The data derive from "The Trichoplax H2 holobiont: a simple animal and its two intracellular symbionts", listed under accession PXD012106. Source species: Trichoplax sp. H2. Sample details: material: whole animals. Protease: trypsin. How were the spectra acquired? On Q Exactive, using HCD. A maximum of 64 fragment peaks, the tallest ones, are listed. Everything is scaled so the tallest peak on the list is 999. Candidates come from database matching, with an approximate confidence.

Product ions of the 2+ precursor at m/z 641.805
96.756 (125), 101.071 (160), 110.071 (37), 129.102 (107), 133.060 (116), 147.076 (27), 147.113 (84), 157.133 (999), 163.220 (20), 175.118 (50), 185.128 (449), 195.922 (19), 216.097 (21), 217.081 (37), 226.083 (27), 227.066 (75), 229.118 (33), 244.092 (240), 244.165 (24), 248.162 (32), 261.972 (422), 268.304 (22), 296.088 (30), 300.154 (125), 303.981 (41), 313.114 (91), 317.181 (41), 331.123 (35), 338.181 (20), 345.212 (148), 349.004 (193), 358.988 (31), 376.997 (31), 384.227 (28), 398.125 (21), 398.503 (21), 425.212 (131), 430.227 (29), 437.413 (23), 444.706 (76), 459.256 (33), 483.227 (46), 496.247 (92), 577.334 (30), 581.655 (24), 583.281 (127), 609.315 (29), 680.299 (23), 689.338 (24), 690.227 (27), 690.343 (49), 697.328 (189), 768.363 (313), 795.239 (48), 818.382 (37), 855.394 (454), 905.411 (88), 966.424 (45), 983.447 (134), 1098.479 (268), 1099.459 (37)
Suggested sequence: AIDQSANSASYR (99%)
Modified residues: none
Protein match: Sodium/potassium-transporting ATPase subunit beta-1-interacting protein (TRIADDRAFT_61191, B3SAA2)
Measured neutral mass: 1281.595 Da
Residues whose order the peaks leave open: A1-I2
What each peak is:
96.756 125 ?
101.071 160 imm Q
110.071 37 ?
129.102 107 ?
133.060 116 ?
147.076 27 ?
147.113 84 ?
157.133 999 a2
163.220 20 ?
175.118 50 y1
185.128 449 b2
195.922 19 ?
216.097 21 int QS
217.081 37 ?
226.083 27 ?
227.066 75 ?
229.118 33 int ID
244.092 240 int DQ
244.165 24 ?
248.162 32 ?
261.972 422 ?
268.304 22 ?
296.088 30 ?
300.154 125 b3
303.981 41 ?
313.114 91 int DQS-H2O
317.181 41 ?
331.123 35 int DQS
338.181 20 y2
345.212 148 ?
349.004 193 ?
358.988 31 ?
376.997 31 ?
384.227 28 ?
398.125 21 ?
398.503 21 ?
425.212 131 y3
430.227 29 ?
437.413 23 ?
444.706 76 ?
459.256 33 ?
483.227 46 y9-H2O++
496.247 92 y4
577.334 30 ?
581.655 24 ?
583.281 127 y5
609.315 29 ?
680.299 23 y6-NH3
689.338 24 ?
690.227 27 ?
690.343 49 ?
697.328 189 y6
768.363 313 y7
795.239 48 ?
818.382 37 ?
855.394 454 y8
905.411 88 ?
966.424 45 y9-NH3
983.447 134 y9
1098.479 268 y10
1099.459 37 ?